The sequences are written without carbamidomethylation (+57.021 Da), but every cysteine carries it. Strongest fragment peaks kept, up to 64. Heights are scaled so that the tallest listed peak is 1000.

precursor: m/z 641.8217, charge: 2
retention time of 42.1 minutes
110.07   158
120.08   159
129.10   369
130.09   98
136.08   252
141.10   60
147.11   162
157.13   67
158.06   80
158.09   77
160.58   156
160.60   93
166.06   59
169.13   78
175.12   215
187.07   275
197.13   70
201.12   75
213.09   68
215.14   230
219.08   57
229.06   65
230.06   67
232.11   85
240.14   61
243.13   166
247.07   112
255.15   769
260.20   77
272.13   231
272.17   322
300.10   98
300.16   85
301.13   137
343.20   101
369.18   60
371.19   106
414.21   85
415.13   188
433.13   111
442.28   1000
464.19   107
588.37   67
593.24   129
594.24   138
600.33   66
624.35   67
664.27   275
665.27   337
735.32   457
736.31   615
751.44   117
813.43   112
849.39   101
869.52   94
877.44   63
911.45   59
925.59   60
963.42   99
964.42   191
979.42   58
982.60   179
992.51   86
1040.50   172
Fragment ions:
129.10,y(1)-H2O
136.08,immonium Y
215.14,a(2)
1040.50,y(8)
243.13,b(2)
147.11,y(1)
751.44,y(6)
130.09,y(1)-NH3
260.20,y(2)
588.37,y(5)
911.45,y(7)
First choice: LEECYSQIIK
How sure: 90%
Not ruled out: none
Mods: only the fixed ones
Theoretical neutral mass: 1281.6275 Da
Error: +1.1 ppm
Matched intensity: 17%
Cleavages seen: 6 of 9
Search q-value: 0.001
Protein: Aminopeptidase B (rnpep, Q6DGD8)
Position in protein: 536-545
Neutral mass: 1281.629 Da

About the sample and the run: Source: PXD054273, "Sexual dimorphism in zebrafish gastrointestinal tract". The sample was prepared from Danio rerio. The sample: material: gastrointestinal tract. Proteolytic enzyme: trypsin. The spectra come from Q Exactive HF, and fragmentation was by HCD.